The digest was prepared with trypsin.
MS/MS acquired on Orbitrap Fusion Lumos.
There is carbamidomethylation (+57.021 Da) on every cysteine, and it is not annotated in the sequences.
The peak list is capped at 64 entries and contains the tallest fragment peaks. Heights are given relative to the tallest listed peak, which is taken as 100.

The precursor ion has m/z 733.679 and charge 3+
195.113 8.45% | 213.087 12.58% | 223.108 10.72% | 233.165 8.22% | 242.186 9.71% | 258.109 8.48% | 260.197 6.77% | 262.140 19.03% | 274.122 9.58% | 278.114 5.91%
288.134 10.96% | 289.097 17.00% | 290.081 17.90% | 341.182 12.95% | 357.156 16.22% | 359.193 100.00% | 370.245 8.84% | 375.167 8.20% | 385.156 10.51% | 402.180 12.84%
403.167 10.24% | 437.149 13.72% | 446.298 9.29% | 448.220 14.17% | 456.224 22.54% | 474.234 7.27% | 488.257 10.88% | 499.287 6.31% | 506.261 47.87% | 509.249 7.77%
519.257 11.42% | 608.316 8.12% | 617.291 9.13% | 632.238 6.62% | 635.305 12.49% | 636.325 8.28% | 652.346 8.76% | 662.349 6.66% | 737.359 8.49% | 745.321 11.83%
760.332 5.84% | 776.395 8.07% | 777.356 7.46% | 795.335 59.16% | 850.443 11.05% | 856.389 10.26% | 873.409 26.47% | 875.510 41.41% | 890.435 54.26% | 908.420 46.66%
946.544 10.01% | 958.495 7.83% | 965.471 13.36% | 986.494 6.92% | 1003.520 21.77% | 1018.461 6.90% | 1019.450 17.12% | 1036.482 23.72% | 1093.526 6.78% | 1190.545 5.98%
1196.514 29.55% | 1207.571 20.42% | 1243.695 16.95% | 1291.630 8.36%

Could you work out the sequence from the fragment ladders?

For the precursor at m/z 733.679 in charge state 3+, the neutral mass is 2198.015 Da.

y ladder, read from the C-terminal end, beginning with water plus a proton (19.018):
y2 262.140: +243.122 = a gap (could be D + K, or R + S, in either order)
y3 359.193: +97.053 = P
y4 506.261: +147.068 = F
y5 635.305: +129.044 = E
y6 795.335: +160.030 = C(+57.02)
y7 908.420: +113.085 = L/I
y8 1036.482: +128.062 = Q
y9 1196.514: +160.032 = C(+57.02)
Mass difference, last y ion to MH+: 1002.51 = residues left unassigned

Take a proton (1.007) as the start and read the b series from the N-terminus:
b2 242.186: +241.179 = a gap (could be K + L/I, in either order)
b3 370.245: +128.059 = Q
b4 499.287: +129.042 = E
b5 662.349: +163.062 = Y
b6 776.395: +114.046 = N
b7 890.435: +114.040 = N
b8 1003.520: +113.085 = L/I

Together the steps give [gap 241.179]QEYNNLCQLCEFP[gap 243.122], with each open stretch written as its mass. Each L may be isoleucine.

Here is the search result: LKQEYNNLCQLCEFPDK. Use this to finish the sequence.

241.179 Da is LK, whose residues add up to 241.179.
243.122 Da is DK, whose residues add up to 243.122.
Total: 2198.014 Da calculated, 2198.015 Da from the precursor.

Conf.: 99%
Explained peaks: 213.09: PD internal; 242.19: b2; 258.11: QE internal; 262.14: y2; 274.12: LC internal; 278.11: YN internal; 289.10: CQ internal; 290.08: CE internal; 341.18: y3-H2O; 359.19: y3; 370.25: b3; 385.16: LCE-H2O internal; 402.18: LCQ internal; 403.17: LCE internal; 437.15: CEF internal; 499.29: b4; 506.26: y4; 617.29: y5-H2O; 635.31: y5; 662.35: b5; 760.33: y12-H2O++; 776.40: b6; 795.34: y6; 873.41: b7-NH3; 890.44: b7; 908.42: y7; 986.49: b8-NH3; 1003.52: b8; 1018.46: y8-H2O; 1019.45: y8-NH3; 1036.48: y8; 1196.51: y9